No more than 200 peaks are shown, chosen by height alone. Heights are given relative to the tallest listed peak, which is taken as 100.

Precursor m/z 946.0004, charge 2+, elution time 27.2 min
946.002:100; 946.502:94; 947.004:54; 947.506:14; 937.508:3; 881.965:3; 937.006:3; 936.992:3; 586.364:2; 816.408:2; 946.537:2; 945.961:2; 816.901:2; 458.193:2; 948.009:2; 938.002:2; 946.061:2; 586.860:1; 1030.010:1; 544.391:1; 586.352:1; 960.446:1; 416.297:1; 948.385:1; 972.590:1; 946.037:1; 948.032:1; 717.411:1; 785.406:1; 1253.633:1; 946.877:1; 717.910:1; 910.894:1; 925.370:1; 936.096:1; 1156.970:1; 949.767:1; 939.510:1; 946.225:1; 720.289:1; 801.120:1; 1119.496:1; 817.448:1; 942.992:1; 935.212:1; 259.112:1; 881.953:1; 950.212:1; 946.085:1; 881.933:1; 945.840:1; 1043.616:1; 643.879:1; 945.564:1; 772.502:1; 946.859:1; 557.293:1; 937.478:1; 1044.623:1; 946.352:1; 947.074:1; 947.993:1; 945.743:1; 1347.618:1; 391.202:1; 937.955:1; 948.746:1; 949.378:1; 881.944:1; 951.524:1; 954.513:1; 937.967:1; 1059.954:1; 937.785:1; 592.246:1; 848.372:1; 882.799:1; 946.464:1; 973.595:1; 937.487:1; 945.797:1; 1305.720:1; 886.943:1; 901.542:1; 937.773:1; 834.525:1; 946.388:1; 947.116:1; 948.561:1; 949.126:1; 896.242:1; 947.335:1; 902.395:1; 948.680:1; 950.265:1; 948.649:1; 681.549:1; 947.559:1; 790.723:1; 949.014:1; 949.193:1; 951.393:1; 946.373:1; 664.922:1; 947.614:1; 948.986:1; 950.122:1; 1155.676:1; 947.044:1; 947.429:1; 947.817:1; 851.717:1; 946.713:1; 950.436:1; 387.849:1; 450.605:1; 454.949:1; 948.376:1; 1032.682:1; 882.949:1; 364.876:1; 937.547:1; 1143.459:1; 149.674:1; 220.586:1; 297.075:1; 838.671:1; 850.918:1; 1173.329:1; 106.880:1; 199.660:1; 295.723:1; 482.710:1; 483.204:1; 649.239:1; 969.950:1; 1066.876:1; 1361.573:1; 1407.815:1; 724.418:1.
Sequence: (ac)-SQAEFDKAAEEVKRLK
How sure: near certain, 99%
Modifications: acetylation on the N-terminus
Formula: C82H135N23O28
Calculated mass: 1889.9847 Da
Error: +0.8 ppm
Backbone bonds with an ion: 11 of 15
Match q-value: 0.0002
From protein: Acyl-CoA-binding protein (Dbi, P31786)
Position in protein: 2-17
Taxon: Mus musculus
Measured neutral mass: 1889.986 Da
Fragment matches: 416.297 = y3; 458.193 = b4; 544.391 = y4; 586.364 = y10^2+; 586.860 = y10^2+ M+1; 643.879 = y11^2+; 717.411 = y12^2+; 717.910 = y12^2+ M+1; 720.289 = b6; 772.502 = y6; 816.408 = b14^2+; 817.448 = y14^2+; 848.372 = b7; 901.542 = y7; 902.395 = b8-NH3; 936.992 = p-H2O^2+; 937.478 = p-NH3^2+; 937.487 = p-H2O^2+ M+1; 946.002 = p^2+; 972.590 = y8; 973.595 = y8 M+1; 1043.616 = y9; 1044.623 = y9 M+1; 1119.496 = b10; 1347.618 = b12

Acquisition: Material from Mus musculus was analysed. Recorded for this sample: material: liver; extract: endogenous peptide extract. Digestion: none; peptides measured without protease treatment. Spectra were acquired on timsTOF HT.